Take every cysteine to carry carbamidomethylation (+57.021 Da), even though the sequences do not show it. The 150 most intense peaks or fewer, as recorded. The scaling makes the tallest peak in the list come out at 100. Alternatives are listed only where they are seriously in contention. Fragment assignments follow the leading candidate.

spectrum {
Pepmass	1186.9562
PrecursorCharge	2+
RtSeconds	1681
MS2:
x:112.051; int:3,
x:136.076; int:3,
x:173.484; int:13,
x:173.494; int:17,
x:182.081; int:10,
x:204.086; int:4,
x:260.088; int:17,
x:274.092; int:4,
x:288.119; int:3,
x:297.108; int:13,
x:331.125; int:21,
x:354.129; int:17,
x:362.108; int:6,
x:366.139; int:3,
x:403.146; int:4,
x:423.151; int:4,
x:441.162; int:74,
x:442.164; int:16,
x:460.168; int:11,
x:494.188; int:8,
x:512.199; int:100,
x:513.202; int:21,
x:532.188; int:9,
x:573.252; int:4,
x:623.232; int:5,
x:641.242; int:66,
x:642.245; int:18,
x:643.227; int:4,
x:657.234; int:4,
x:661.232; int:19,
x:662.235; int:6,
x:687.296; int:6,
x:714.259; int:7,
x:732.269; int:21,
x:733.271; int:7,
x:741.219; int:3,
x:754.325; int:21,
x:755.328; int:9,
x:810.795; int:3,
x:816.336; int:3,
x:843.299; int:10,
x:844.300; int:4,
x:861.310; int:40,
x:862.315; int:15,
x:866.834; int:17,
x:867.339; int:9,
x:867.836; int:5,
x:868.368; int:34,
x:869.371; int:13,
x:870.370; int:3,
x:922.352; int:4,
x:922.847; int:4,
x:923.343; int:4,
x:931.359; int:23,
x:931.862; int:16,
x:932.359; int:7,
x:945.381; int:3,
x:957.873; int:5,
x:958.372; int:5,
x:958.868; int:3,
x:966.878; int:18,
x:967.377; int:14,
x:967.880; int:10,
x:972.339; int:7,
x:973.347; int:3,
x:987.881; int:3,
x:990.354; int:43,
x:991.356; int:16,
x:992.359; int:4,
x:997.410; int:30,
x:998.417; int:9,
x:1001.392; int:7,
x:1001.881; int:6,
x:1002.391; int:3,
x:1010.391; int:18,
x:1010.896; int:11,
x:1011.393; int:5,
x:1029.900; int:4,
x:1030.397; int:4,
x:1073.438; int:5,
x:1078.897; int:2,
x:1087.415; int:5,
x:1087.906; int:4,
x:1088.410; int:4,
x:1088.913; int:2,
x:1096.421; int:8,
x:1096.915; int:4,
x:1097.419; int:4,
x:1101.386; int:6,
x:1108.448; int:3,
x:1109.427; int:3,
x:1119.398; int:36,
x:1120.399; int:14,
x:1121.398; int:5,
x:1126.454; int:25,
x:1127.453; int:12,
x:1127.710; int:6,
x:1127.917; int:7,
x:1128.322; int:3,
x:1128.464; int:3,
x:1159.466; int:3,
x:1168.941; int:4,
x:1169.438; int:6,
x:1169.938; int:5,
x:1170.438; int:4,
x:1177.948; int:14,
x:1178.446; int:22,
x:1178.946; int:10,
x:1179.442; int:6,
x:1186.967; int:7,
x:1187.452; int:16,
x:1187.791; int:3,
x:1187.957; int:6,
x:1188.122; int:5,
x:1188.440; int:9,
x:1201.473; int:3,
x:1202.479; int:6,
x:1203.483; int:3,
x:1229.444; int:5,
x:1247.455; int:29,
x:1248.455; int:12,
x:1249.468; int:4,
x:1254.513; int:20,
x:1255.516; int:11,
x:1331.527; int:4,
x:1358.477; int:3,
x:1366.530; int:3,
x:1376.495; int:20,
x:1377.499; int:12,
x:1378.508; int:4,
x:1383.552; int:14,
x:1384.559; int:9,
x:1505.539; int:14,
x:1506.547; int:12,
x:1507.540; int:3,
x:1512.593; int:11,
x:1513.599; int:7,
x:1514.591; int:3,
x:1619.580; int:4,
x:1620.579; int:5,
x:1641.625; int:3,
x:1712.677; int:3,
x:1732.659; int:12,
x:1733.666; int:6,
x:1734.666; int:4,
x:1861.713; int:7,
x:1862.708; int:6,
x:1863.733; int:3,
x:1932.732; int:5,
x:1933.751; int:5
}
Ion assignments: y1 +Y (182.081) | y2 +D (297.108) | y3 +G (354.129) | y4 +S (441.162) | y5 +A (512.199) | y6 +E (641.242) | y7 +L (754.325) | y8 +N (868.368) | y9 +E (997.410) | y10 +E (1126.454) | y11 +Q (1254.513) | y12 +E (1383.552) | y13 +E (1512.593) | y14 +E (1641.625) | y15 +A (1712.677) | b3 +TEG (288.119) | b4 +D (403.146) | b5 +E (532.188) | b6 +E (661.232) | b7 +A (732.269) | b8 +E (861.310) | b9 +E (990.354) | b10 +E (1119.398) | b11 +Q (1247.455) | b12 +E (1376.495) | b13 +E (1505.539) | b14 +N (1619.580) | b15 +L (1732.659) | b16 +E (1861.713) | b17 +A (1932.732) | y4-H2O (423.151) | y5-H2O (494.188) | y6-H2O (623.232) | y10-H2O (1108.448) | y10-NH3 (1109.427) | y12-NH3 (1366.530) | b7-H2O (714.259) | b8-H2O (843.299) | b9-H2O (972.339) | b10-H2O (1101.386) | b11-H2O (1229.444) | b12-H2O (1358.477) | precursor-H2O²⁺ (1177.948) | internal-SGD (260.088) | internal-ASGD (331.125) | immonium Y (136.076) | y4 iso1 (442.164) | y5 iso1 (513.202) | y6 iso1 (642.245) | b6 iso1 (662.235) | b7 iso1 (733.271) | y7 iso1 (755.328) | b8-H2O iso1 (844.300) | b8 iso1 (862.315) | y8 iso1 (869.371) | y8 iso2 (870.370) | b9-H2O iso1 (973.347) | b9 iso1 (991.356) | b9 iso2 (992.359) | y9 iso1 (998.417) | b10 iso1 (1120.399) | b10 iso2 (1121.398) | y10 iso1 (1127.453) | precursor-H2O²⁺ iso1 (1178.446) | precursor-H2O²⁺ iso2 (1178.946) | precursor-H2O²⁺ iso3 (1179.442) | b11 iso1 (1248.455) | b11 iso2 (1249.468) | y11 iso1 (1255.516) | b12 iso1 (1377.499) | b12 iso2 (1378.508) | y12 iso1 (1384.559) | b13 iso1 (1506.547) | b13 iso2 (1507.540) | y13 iso1 (1513.599) | y13 iso2 (1514.591) | b14 iso1 (1620.579) | b15 iso1 (1733.666) | b15 iso2 (1734.666) | b16 iso1 (1862.708) | b17 iso1 (1933.751)
Possible peptides:
1) TEGDEEAEEEQEENLEASGDY, almost certain
Intensity explained: 72%
Bond coverage: 18 of 20
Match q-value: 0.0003
Source protein: X-ray repair cross-complementing protein 6 (XRCC6, P12956)
Species: Homo sapiens
Cleavage: one end was not made by the enzyme
Order not shown by the fragments: T1-G3

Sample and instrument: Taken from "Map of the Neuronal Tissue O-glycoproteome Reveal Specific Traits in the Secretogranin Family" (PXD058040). Species: Homo sapiens. Serum-free conditioned medium was reduced, alkylated and trypsin-digested. GAG-glycopeptides were enriched by SAX, desalted, and depolymerised with chondroitinase ABC and/or heparinase II/III. Samples were run by nanoLC C18 on an Orbitrap Fusion in positive mode with stepped-energy HCD (20–40%). The sample: strain: SH-SY5Y; material: conditioned culture medium (secretome); genotype: wild type; medium: serum-free RPMI. The protein sample was treated with trypsin for digestion. These are HCD spectra acquired on Orbitrap Fusion.